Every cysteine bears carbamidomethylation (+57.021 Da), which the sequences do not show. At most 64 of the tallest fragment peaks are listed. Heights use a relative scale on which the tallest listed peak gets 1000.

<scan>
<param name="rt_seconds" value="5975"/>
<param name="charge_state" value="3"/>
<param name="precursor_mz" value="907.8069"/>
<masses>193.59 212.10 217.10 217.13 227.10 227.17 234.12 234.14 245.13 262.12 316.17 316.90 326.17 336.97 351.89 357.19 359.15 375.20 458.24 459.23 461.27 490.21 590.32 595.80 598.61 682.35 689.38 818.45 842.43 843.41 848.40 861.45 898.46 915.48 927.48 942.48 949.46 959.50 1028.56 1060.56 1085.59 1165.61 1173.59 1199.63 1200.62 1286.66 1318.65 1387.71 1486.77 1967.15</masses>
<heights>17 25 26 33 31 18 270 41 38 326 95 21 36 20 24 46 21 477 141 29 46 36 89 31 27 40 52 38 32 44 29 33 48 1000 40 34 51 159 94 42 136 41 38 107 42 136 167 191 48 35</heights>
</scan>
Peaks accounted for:
* 217.13 = int(PF-CO)
* 227.10 = int(PE)
* 234.12 = a2
* 234.14 = y2
* 245.13 = int(PF)
* 262.12 = b2
* 326.17 = int(PEV)
* 357.19 = b3-H2O
* 375.20 = b3
* 458.24 = y8^2
* 461.27 = y4
* 490.21 = int(PFMN)
* 590.32 = y5
* 682.35 = int(PEVENL)
* 689.38 = y6
* 898.46 = y8-NH3
* 915.48 = y8
* 1028.56 = y9
* 1085.59 = y10
* 1173.59 = y22^2
* 1199.63 = y11
* 1286.66 = y12
* 1387.71 = y13
* 1486.77 = y14
Hits:
1) NFIPFMNSLGLVTSNGLPEVENLSK selected as M+1 0.90
Formula: C122H194N30O38S; Calculated monoisotopic mass: 2719.3891 Da; Bond coverage: 13 of 24; Protein match: Retinoblastoma-associated protein (RB1, P06400); Organism: Homo sapiens; Neutral mass: 2720.399 Da (M+1 peak)

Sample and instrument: Sample organism: Homo sapiens. Sample details: strain: U2OS; treatment: hydroxyurea; time: 2 h; extract: His10-SUMO-2 conjugate purification (denaturing). The protein sample was treated with trypsin for digestion. The spectra were recorded with HCD fragmentation.